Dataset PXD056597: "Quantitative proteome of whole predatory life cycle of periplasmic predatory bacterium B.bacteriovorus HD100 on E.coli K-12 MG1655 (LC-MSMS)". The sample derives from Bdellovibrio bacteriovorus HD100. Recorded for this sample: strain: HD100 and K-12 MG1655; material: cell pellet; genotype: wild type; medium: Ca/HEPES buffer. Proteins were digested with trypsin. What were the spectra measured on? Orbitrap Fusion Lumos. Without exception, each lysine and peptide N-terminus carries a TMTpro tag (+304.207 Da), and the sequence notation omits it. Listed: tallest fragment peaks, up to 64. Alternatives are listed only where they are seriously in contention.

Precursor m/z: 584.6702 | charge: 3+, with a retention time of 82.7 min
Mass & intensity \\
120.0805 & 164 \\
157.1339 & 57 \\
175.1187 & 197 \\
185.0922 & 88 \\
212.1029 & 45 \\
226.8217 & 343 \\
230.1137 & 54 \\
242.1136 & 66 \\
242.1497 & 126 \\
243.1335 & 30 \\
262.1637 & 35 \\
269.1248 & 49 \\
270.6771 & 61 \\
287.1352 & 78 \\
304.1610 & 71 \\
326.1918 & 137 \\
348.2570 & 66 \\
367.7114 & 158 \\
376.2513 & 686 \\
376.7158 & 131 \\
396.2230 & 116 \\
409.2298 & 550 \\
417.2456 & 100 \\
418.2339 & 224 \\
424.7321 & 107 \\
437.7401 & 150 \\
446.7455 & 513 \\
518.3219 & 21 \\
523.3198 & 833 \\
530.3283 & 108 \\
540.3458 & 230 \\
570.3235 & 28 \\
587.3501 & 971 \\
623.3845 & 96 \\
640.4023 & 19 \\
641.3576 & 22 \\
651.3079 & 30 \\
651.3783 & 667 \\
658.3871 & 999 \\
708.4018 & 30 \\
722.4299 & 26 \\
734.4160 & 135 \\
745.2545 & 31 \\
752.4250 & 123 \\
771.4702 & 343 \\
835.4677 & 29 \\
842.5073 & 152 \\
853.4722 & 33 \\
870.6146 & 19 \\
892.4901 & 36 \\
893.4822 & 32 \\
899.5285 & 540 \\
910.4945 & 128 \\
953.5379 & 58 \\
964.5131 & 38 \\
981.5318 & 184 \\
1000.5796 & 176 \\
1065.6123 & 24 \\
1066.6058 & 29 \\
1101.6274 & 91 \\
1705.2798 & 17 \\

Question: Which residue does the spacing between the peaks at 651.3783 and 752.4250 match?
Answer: Difference 101.0467, in line with threonine (T) (residue mass 101.0477).

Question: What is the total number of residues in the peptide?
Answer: It has 14 residues.

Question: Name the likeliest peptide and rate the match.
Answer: AFQTTGALAGLIER
Posterior probability: 0.99

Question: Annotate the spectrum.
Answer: y6 (658.3871); y5 (587.3501); b2 (523.3198); b1 (376.2513); b3 (651.3783); y9 (899.5285); y7 (771.4702); y1 (175.1187); b7 (981.5318); y10 (1000.5796); F immonium (120.0805); y8 (842.5073); b4-18 (734.4160); b6 (910.4945); int. GAL (242.1497); b4 (752.4250); y4 (530.3283); y3 (417.2456); a3 (623.3845); y11 (1101.6274); y2-17 (287.1352); y2 (304.1610); a1 (348.2570); a7 (953.5379); int. QT (230.1137); int. QT-18 (212.1029); b7-17 (964.5131); b6-18 (892.4901); b5 (853.4722); int. IE (243.1335); b5-18 (835.4677); y5-17 (570.3235); y6-17 (641.3576)

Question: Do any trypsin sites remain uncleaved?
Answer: Missed cleavages: none.